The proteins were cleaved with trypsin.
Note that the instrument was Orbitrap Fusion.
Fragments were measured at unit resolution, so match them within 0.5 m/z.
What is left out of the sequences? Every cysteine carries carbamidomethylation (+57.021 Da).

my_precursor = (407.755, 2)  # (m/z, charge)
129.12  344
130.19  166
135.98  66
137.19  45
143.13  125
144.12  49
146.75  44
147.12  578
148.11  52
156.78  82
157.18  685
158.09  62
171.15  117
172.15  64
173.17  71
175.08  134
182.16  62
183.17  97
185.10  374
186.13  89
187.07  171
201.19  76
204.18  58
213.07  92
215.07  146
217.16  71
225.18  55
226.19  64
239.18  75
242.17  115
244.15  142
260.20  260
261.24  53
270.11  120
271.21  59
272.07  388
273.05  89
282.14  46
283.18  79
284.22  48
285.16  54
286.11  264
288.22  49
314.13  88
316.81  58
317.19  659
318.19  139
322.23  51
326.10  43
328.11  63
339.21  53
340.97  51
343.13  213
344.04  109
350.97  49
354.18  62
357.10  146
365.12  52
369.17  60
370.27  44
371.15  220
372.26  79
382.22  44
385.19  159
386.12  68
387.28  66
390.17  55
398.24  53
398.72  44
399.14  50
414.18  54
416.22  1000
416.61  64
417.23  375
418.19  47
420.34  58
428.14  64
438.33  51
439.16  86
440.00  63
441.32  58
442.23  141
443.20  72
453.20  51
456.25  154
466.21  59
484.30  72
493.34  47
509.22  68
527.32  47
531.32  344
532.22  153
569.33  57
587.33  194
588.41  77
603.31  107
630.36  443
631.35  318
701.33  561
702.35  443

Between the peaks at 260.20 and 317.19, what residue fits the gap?
The distance between the peaks is 56.99, which fits the residue mass of glycine (G), 57.02.

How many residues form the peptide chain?
It has 8 residues.

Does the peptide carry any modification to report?
No, none.

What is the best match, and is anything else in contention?
1. LAVDVGLK (prob. 99%)

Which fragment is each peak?
y1-H2O 129.12
y1 147.12
a2 157.18
b2 185.10
y2-H2O 242.17
y2 260.20
y3 317.19
y4 416.22
y5 531.32
y5 iso1 532.22
y6 630.36
y7 701.33

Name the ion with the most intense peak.
m/z 416.22 is identified as y4, representing the last 4 residues (VGLK), charge 1+.